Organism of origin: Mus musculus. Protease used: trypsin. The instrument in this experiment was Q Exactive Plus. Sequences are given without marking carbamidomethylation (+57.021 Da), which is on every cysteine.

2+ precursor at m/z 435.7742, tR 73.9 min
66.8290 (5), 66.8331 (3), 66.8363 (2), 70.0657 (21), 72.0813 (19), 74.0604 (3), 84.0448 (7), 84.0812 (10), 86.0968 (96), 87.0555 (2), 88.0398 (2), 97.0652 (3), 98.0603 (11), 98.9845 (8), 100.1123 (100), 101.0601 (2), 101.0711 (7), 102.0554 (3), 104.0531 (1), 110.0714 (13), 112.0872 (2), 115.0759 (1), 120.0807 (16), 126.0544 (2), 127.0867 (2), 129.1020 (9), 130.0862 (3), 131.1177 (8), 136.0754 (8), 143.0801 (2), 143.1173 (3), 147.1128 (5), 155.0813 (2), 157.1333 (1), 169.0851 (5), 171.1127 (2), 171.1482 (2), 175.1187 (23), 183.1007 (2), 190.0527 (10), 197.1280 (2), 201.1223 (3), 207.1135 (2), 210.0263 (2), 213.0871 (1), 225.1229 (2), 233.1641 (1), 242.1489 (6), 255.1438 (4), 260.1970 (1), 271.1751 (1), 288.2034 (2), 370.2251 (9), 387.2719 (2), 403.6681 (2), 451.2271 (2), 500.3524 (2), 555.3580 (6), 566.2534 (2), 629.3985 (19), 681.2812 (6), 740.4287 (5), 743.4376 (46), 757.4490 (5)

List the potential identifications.
LQELVLR
ID confidence: very high, 98%
Competing matches: none found

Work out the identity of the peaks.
{"imm. V": 72.0813, "imm. E-H2O": 84.0448, "imm. L/I": 86.0968, "imm. Q": 101.0711, "imm. E": 102.0554, "imm. R-NH3": 112.0872, "y1": 175.1187, "b2-NH3": 225.1229, "b2": 242.1489, "y2-NH3": 271.1751, "y2": 288.2034, "y6-H2O²⁺": 370.2251, "y3": 387.2719, "y4": 500.3524, "y5": 629.3985, "y6-NH3": 740.4287, "y6": 757.4490}